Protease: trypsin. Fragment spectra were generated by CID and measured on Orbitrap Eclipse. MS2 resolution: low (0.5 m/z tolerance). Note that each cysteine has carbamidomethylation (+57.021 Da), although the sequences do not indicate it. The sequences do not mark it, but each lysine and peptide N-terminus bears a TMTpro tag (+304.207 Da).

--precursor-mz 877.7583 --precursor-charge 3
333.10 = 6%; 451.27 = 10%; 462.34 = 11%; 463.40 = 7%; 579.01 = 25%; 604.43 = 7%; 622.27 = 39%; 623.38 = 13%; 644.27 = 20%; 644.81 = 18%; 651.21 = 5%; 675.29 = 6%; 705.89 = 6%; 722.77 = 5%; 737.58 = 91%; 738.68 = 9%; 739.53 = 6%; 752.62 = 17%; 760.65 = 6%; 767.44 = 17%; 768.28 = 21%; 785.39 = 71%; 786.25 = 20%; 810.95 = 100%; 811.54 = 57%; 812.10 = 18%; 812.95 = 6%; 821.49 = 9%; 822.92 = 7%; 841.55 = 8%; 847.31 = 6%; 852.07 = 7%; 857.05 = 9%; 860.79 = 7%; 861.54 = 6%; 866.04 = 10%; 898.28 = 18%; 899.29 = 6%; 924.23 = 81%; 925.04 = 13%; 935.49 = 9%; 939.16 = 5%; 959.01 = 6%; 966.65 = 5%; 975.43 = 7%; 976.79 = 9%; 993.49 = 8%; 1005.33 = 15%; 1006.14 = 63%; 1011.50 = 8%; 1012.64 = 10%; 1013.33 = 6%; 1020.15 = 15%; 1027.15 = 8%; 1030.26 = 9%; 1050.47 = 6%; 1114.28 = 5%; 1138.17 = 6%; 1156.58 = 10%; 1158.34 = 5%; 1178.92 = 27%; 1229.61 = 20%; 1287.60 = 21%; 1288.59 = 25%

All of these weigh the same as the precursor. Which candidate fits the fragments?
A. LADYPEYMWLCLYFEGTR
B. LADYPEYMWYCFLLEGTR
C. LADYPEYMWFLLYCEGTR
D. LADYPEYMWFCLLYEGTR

It is C, LADYPEYMWFLLYCEGTR. b and y ions matched in the spectrum: 9 for A, 9 for B, 13 for C and 10 for D.

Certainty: 0.99
Peak identities: 333.10 -> y3, 462.34 -> y4, 604.43 -> b3, 622.27 -> y5, 623.38 -> y5 13C, 737.58 -> b9++, 767.44 -> b4, 768.28 -> y6-NH3, 785.39 -> y6, 786.25 -> y6 13C, 810.95 -> b10++, 898.28 -> y7, 899.29 -> y7 13C, 924.23 -> b12++, 975.43 -> b6-H2O, 993.49 -> b6, 1011.50 -> y8, 1156.58 -> b7, 1178.92 -> b16++, 1287.60 -> b8